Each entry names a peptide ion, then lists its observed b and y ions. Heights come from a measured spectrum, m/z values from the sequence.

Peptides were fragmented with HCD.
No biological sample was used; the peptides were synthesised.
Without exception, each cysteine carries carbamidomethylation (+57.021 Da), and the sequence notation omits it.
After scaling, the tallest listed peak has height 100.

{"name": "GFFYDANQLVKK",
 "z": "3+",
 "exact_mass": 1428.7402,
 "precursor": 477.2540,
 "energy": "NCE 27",
 "Mz": [147.113, 205.097, 275.208, 352.166, 365.235, 374.276, 400.753, 458.267, 487.360, 539.798, 613.332, 615.419, 729.462, 800.499, 915.526, 1078.589],
 "y": [7, 18, 10, 3, 1, 5, 9, 24, 4, 57, 100, 3, 6, 10, 26, 3],
 "label": ["y1", "b2", "y2", "b3", "y6++", "y3", "y7++", "y8++", "y4", "y9++", "y10++", "y5", "y6", "y7", "y8", "y9"]}

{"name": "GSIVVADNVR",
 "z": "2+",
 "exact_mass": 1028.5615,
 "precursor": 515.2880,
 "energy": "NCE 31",
 "Mz": [145.061, 175.119, 258.145, 274.187, 337.185, 357.213, 388.230, 456.282, 503.257, 527.319, 574.294, 673.363, 772.431, 885.515],
 "y": [2, 4, 29, 1, 1, 16, 13, 2, 14, 1, 62, 100, 54, 3],
 "label": ["b2", "y1", "b3", "y2", "y6++", "b4", "y3", "b5", "y4", "b6", "y5", "y6", "y7", "y8"]}

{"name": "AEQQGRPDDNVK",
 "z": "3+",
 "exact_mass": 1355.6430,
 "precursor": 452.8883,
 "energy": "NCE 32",
 "Mz": [147.113, 201.087, 246.181, 329.146, 344.169, 360.224, 422.220, 450.730, 475.251, 514.760, 578.789, 590.278, 643.310, 687.331, 882.406, 900.453, 1028.512],
 "y": [74, 71, 21, 5, 10, 27, 5, 73, 24, 58, 100, 3, 48, 32, 8, 11, 6],
 "label": ["y1", "b2", "y2", "b3", "y6++", "y3", "y7++", "y8++", "y4", "y9++", "y10++", "y5", "y11++", "y6", "b8", "y8", "y9"]}